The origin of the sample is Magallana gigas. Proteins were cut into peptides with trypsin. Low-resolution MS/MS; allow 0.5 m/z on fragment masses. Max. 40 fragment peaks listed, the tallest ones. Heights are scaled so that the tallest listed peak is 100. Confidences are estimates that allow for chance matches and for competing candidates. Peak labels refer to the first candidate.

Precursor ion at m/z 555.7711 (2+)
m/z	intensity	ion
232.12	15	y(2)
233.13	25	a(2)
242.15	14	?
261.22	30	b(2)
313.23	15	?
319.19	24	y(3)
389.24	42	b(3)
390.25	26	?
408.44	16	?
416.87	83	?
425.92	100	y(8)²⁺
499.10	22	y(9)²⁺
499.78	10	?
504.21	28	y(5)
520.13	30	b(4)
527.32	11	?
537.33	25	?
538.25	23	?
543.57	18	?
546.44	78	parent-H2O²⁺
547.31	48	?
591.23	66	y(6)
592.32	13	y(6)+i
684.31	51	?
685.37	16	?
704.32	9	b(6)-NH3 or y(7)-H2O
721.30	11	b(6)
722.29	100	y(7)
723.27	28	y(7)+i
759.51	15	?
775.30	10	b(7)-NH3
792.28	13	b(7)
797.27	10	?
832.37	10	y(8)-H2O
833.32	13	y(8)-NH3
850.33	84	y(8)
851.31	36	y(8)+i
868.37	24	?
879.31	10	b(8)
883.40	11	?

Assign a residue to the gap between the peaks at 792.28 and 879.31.
The observed gap, 87.03, agrees with the residue mass of serine (S), 87.03.

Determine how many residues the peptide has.
It contains 10 residues.

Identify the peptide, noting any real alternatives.
LFQMSNASGR
Reliability: 99%

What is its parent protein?
Villin-1 (CGI_10025594, K1RGK4), residues 622 to 631 (not unique: other genes encoding it, 1).